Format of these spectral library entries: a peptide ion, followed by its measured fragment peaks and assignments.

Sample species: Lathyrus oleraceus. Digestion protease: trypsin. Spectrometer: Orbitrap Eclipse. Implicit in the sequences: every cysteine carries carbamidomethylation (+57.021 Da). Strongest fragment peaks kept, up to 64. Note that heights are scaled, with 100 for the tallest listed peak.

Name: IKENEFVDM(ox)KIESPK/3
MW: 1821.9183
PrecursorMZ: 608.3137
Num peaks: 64
120.080 10 F immonium
129.101 100 y1-18
147.112 8 y1
201.122 18
229.118 7
242.185 14 b2
244.092 6
244.165 23 y2
289.161 17
331.197 17 y3
355.123 6 internal-ENE-18
371.228 6 b3
373.135 8 internal-ENE
391.162 5 internal-NEF
392.731 13 y7-64^2
424.730 24 y7^2
438.213 10
460.240 11 y4
494.756 10
502.194 5
517.271 5
549.286 8
549.620 12
570.619 12 y14^3
570.953 24 y14^3 13C
573.322 25 y5
586.981 6 prec-64^3
587.312 14
599.804 9
605.308 6 y10^2
632.299 8
648.298 5
701.418 10 y6
726.854 5 y12^2
727.356 9 y12^2 13C
747.329 29
750.370 7
750.873 9
759.377 12 y13-64^2
759.879 13 y13-64^2 13C
761.382 6 b6
782.371 8 y13-18^2
782.871 16
784.451 7 y7-64
791.376 18 y13^2
791.878 29 y13^2 13C
805.390 6
823.424 7 y14-64^2
823.924 9 y14-64^2 13C
848.448 6 y7
855.422 11 y14^2
855.924 21 y14^2 13C
862.389 7
875.420 20
899.480 15 y8-64
916.422 5
928.452 5
933.450 8
963.480 16 y8
975.473 9 b8
988.503 10
998.549 7 y9-64
1062.545 8 y9
1209.610 5 y10
Assignment confidence: 99%

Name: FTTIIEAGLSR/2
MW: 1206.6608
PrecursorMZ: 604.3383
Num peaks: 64
86.096 11 L/I immonium
102.055 2 E immonium
120.081 22 F immonium
129.102 7
130.065 3
136.076 3
159.091 6
169.133 3
175.119 7 y1
176.107 15
185.092 2
187.144 17 internal-TI-28
197.129 4 internal-TI-18
199.181 2
201.124 4 internal-LS
215.139 9 internal-TI
217.134 2
221.129 19 a2
231.113 14 b2-18
243.134 4 internal-IE
245.128 5 y2-17
249.124 9 b2
262.152 3 y2
270.072 3
286.156 3
288.135 2
298.177 3
314.151 17
332.113 2
332.161 31 b3-18
350.172 4 b3
355.163 2
358.213 3 y3-17
373.218 2 y7^2
375.236 3 y3
383.156 3
399.240 3
417.252 3
427.235 3
432.258 16 y4
435.261 4 a4
444.221 13
445.245 10 b4-18
463.256 4 b4
471.275 3 y9-18^2
472.294 2
500.235 7
503.295 30 y5
512.794 5
569.237 2
607.284 4
614.325 3 y6-18
621.263 2
628.318 2
632.337 58 y6
639.274 3
663.297 5
692.839 3
745.422 100 y7
807.353 3
825.359 2
858.505 31 y8
959.552 51 y9
1060.600 6 y10
Assignment confidence: 99%